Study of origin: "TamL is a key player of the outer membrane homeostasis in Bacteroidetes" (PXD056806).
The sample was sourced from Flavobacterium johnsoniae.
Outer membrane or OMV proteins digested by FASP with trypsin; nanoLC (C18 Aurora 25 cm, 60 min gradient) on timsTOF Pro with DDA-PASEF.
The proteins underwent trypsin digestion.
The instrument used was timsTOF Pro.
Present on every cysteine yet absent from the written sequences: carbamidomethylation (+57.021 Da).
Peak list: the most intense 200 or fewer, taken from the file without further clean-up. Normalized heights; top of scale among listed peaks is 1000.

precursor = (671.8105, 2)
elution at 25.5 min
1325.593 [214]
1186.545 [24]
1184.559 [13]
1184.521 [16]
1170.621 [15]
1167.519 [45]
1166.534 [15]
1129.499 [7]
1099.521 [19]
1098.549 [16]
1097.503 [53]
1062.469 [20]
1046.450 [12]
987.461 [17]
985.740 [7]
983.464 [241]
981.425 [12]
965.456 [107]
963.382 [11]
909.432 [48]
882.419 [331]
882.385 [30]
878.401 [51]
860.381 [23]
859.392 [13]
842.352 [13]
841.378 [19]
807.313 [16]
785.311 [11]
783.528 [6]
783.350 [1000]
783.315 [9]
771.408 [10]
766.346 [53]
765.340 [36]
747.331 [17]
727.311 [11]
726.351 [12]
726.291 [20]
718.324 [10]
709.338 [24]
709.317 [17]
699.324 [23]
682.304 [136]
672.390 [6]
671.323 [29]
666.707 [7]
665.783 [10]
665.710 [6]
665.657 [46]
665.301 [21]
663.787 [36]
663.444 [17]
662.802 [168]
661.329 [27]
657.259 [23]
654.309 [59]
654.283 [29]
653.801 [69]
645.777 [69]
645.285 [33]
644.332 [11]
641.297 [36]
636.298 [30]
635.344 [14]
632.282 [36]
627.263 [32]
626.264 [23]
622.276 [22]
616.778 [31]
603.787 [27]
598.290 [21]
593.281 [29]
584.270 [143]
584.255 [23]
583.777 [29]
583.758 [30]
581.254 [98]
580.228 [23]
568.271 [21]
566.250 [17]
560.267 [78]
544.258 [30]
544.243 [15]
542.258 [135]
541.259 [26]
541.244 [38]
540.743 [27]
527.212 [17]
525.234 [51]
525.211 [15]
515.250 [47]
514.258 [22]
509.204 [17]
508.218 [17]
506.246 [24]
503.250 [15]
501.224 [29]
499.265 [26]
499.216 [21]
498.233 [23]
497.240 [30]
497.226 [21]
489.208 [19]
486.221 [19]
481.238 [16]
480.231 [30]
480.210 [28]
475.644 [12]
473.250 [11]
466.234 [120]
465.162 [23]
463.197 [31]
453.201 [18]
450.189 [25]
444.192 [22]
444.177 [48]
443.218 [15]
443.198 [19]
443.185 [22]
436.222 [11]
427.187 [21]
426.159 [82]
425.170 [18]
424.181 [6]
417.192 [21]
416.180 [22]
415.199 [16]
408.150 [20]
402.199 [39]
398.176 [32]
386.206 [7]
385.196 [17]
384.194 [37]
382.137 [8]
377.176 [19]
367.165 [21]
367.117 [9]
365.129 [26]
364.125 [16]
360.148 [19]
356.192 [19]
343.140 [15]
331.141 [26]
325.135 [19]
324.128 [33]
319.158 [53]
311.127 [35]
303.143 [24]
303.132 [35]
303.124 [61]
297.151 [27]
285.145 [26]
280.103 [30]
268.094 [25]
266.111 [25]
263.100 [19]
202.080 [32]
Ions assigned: 319.158 (y3); 466.234 (y4); 581.254 (y5); 682.304 (y6); 783.350 (y7); 882.419 (y8); 983.464 (y9); 1097.503 (y10); 360.148 (b4); 560.267 (b6); 765.340 (y7-H2O); 965.456 (y9-H2O); 540.743 (y10-NH3²⁺); 1166.534 (y11-H2O); 1167.519 (y11-NH3); 583.777 (y11-H2O²⁺); 443.185 (b5-H2O); 444.177 (b5-NH3); 542.258 (b6-H2O); 662.802 (prec-H2O²⁺); 202.080 (int SN); 263.100 (int DF); 303.132 (int TSN); 402.199 (int SNTV)
Top candidate: GTSNTVTTDFDGK
Reliability: 0.99
Also possible: none in contention
Calculated monoisotopic mass: 1341.6048 Da | Precursor mass error: +1.2 ppm | Backbone bonds with an ion: 8 of 12 | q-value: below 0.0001 | From protein: SusC-like TonB-dependent receptor (Fjoh_3127, A5FF77) | Residues: 47-59 | Stretches of unproven order: G1-S3, D11-K13